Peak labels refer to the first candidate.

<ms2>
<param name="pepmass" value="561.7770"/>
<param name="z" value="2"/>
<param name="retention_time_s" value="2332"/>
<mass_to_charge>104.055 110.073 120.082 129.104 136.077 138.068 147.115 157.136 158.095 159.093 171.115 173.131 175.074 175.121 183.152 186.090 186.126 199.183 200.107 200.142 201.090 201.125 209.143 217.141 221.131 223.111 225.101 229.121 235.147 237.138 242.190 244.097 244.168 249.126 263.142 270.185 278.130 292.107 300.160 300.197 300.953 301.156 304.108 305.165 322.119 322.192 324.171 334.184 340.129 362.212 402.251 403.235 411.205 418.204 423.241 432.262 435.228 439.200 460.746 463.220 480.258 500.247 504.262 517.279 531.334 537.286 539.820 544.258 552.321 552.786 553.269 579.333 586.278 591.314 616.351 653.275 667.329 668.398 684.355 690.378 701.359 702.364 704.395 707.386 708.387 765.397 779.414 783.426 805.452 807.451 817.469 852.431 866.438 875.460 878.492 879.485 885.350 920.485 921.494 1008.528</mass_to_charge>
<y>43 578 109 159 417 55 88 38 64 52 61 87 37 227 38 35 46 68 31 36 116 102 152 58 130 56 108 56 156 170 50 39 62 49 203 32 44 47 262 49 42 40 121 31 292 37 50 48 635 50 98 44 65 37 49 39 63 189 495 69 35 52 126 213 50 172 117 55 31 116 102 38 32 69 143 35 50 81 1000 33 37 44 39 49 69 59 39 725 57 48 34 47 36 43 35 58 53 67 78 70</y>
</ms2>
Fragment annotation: y(1) (175.121) | y(2) (322.192) | y(3) (423.241) | y(4) (537.286) | y(5) (684.355) | y(6) (783.426) | y(7) (920.485) | y(7)^2 (460.746) | y(8)^2 (504.262) | b(3) (340.129) | b(4) (439.200) | y(1)-NH3 (158.095) | y(2)-NH3 (305.165) | y(5)-NH3 (667.329) | b(3)-H2O (322.119) | a(2) (175.074) | a(4) (411.205) | parent-NH3^2 (553.269) | int(HV-CO) (209.143) | int(TF-CO) (221.131) | int(SH) (225.101) | int(HV) (237.138) | int(TF) (249.126) | int(SHV) (324.171) | Imm-H (110.073) | Imm-F (120.082) | y(7)+i (921.494)
Proposed sequence: DSHVFNTFR
Match probability: 99%
Other candidates: none in contention
Modifications: none
Molecular formula: C50H71N15O15
Calculated mass: 1121.5254 Da
Residues the ladder does not order: none
Apparently also in the isolation window: NTHGADGYSYVDLNR/3 at m/z 561.27, with y(3) (402.251) | y(4) (517.279) | y(5) (616.351) | b(7) (653.275) | y(6) (779.414)

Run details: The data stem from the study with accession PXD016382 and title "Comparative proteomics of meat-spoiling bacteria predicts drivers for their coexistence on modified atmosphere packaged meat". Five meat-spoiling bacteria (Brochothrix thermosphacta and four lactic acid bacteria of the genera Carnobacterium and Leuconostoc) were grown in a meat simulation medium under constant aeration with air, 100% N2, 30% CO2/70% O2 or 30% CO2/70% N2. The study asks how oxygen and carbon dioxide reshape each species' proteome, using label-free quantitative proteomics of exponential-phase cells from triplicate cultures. Sample details: material: bacterial cells; medium: meat simulation medium; time: exponential growth phase. Digested with trypsin. Fragmentation by HCD; spectra measured on Q Exactive HF-X.